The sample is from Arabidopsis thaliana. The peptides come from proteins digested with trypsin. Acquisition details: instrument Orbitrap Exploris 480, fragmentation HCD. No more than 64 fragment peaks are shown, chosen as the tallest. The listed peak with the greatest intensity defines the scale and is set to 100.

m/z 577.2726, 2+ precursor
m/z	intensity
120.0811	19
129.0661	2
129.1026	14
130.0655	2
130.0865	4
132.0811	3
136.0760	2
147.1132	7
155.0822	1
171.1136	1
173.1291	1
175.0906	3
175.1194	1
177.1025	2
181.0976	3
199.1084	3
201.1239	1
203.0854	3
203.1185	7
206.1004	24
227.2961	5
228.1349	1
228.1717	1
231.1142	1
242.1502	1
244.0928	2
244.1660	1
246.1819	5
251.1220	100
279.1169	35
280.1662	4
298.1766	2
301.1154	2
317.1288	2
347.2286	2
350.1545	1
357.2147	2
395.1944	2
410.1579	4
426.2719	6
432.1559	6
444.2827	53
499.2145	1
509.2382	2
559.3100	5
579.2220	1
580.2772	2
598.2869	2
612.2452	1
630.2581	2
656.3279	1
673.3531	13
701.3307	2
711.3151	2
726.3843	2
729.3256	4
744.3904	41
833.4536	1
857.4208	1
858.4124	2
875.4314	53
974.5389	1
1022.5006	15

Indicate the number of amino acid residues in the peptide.
Residue count: 10.

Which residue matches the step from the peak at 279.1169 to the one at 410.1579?
Delta = 131.0410; match: methionine (M) (residue mass 131.0405).

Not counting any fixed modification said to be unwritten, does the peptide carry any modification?
No, none to report.

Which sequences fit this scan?
1) MFMANDPTVK (0.99)

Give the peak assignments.
120.0811 = imm F; 129.1026 = y1-H2O; 130.0865 = y1-NH3; 147.1132 = y1; 171.1136 = internal PT-CO; 173.1291 = internal TV-CO; 175.0906 = internal MA-CO; 181.0976 = internal PT-H2O; 199.1084 = internal PT; 201.1239 = internal TV; 203.0854 = internal MA; 228.1717 = y2-H2O; 246.1819 = y2; 251.1220 = a2; 279.1169 = b2; 280.1662 = internal PTV-H2O; 298.1766 = internal PTV; 301.1154 = internal AND; 317.1288 = internal MAN; 347.2286 = y3; 350.1545 = internal FMA; 410.1579 = b3; 426.2719 = y4-H2O; 432.1559 = internal MAND; 444.2827 = y4; 559.3100 = y5; 656.3279 = y6-NH3; 673.3531 = y6; 726.3843 = y7-H2O; 744.3904 = y7; 857.4208 = y8-H2O; 858.4124 = y8-NH3; 875.4314 = y8; 1022.5006 = y9

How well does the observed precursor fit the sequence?
From the calculated m/z, 577.2727, an error of -0.1 ppm follows.

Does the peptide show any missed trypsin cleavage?
No site was missed.

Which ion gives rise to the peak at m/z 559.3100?
The ion observed at m/z 559.3100 is y5. It represents the last 5 residues (DPTVK), charge 1+.